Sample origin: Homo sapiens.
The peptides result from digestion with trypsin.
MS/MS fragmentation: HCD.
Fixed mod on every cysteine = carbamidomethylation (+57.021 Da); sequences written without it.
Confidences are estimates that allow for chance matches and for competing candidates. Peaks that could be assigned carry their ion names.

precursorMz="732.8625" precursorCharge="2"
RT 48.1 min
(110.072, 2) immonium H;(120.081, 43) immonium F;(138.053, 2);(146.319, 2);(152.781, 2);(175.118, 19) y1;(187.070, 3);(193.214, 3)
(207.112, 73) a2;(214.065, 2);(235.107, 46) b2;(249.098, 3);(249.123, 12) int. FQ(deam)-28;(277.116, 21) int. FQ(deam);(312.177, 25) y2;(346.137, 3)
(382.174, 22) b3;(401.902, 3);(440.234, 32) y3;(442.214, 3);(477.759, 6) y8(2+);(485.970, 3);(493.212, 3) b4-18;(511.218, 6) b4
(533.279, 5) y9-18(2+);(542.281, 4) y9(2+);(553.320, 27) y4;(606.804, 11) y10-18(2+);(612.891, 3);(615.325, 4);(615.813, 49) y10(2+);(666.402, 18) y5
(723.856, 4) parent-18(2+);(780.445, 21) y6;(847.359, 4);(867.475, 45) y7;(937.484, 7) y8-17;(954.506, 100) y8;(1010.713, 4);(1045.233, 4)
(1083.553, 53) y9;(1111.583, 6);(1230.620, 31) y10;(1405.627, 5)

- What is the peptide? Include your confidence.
  SFFQ(deam)SSNLIQHR (confidence 99%)

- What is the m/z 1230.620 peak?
  That's y10 at m/z 1230.620, in other words the last 10 residues (FQSSNLIQHR), charge 1+.

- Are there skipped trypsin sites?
  No missed cleavages.

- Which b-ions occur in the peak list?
  b2, b3 and b4.

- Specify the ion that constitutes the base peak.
  The identity of the m/z 954.506 peak is y8: the last 8 residues (SSNLIQHR), charge 1+.